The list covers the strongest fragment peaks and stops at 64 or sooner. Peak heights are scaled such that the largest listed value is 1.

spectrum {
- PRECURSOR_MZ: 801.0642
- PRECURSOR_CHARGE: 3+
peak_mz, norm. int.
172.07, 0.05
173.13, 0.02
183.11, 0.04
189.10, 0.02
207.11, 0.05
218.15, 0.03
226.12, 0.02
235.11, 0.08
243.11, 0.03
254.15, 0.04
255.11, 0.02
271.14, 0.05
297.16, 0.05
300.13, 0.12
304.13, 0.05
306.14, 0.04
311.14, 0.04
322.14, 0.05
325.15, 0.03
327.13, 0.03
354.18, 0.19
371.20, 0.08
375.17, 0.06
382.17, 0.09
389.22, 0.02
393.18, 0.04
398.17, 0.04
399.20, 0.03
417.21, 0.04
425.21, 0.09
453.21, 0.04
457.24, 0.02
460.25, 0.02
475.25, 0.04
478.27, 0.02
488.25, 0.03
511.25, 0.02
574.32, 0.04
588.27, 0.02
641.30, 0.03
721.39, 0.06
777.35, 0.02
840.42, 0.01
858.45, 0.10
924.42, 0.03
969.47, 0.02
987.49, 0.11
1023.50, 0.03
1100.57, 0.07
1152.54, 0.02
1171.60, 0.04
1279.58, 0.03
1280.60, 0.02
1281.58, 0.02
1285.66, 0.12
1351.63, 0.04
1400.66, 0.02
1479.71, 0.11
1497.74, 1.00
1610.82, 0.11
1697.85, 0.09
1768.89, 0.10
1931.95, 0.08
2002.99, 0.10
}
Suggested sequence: GANGVAYASLPDNAIEHFVEQAK - almost certain, 99%
Elemental formula: C106H161N29O35; Share of listed intensity explained: 75%; Organism: Sordaria macrospora; Neutral mass: 2400.171 Da; Residues whose order the peaks leave open: G1-N3, P11-D12, E20-Q21, A22-K23
Annotation: 1497.74 y13, 1285.66 y11, 300.13 b4, 1479.71 y13-H2O, 987.49 y8, 1610.82 y14, 2002.99 y18, 1768.89 y16, 858.45 y7, 1697.85 y15, 382.17 b5-NH3, 371.20 a5, 1931.95 y17, 235.11 int(AY), 1100.57 y9, 721.39 y6, 304.13 int(YAS-H2O), 322.14 int(YAS), 207.11 int(AY-CO), 271.14 int(NGV), 172.07 int(NG), 475.25 y4, 574.32 y5, 453.21 b6-NH3, 1171.60 y10, 393.18 int(AYAS), 306.14 int(AYA), 398.17 int(PDNA), 218.15 y2, 327.13 int(PDN), 243.11 b3, 399.20 b5, 511.25 int(PDNAI), 457.24 y4-H2O, 969.47 y8-H2O

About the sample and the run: In terms of species, the sample is from Sordaria macrospora. Conditions of this sample: material: mycelium; medium: Sordaria Westergaard's medium with 50 nM biotin and 40 mg/L arginine; time: 4 days growth; treatment: biotin boost 10 µM, 30 min; extract: biotin affinity purification (Strep-Tactin). Cleavage enzyme: trypsin. Acquisition was done on Q Exactive HF. Charge deconvolution was applied to those fragments whose charge was readable.